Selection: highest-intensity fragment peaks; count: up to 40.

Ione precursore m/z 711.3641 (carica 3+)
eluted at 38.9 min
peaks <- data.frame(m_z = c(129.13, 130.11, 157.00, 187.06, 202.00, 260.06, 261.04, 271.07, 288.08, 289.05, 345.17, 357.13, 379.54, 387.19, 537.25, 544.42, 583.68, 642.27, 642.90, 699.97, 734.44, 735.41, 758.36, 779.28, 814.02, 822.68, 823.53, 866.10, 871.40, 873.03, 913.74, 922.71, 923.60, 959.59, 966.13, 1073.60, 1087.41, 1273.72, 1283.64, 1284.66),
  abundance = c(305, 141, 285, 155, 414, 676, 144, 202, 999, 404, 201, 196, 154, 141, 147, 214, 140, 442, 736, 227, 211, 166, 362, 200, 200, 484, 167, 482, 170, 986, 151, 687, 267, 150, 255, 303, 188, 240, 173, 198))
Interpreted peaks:
  129.13 y1-H2O+
  202.00 b2+
  271.07 b3-H2O+
  537.25 y10++
  758.36 y7+
  822.68 y15++
  866.10 y16++
  922.71 y17++
  959.59 y9+
  966.13 y18++
  1073.60 y10+
  1273.72 y12+
Candidates:
1. SNSLSEQLTVNSNPDTVKAK, very likely, 90%
Modifications: none
Elemental formula: C88H150N26O35
Intensity explained: 33%
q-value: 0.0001
Organism: Mus musculus
Observed mass: 2131.070 Da
Residues whose order the peaks leave open: S1-N2, E6-L8, T9-V10, S12-N13, P14-K20

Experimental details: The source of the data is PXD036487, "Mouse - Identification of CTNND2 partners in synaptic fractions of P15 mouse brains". The sample comes from Mus musculus. Recorded for this sample: strain: Swiss; material: brain synaptic membrane fraction; time: postnatal day 15. The enzyme used for digestion was trypsin. The spectra come from Orbitrap Fusion, and fragmentation was by HCD. Low-resolution MS/MS; allow 0.5 m/z on fragment masses.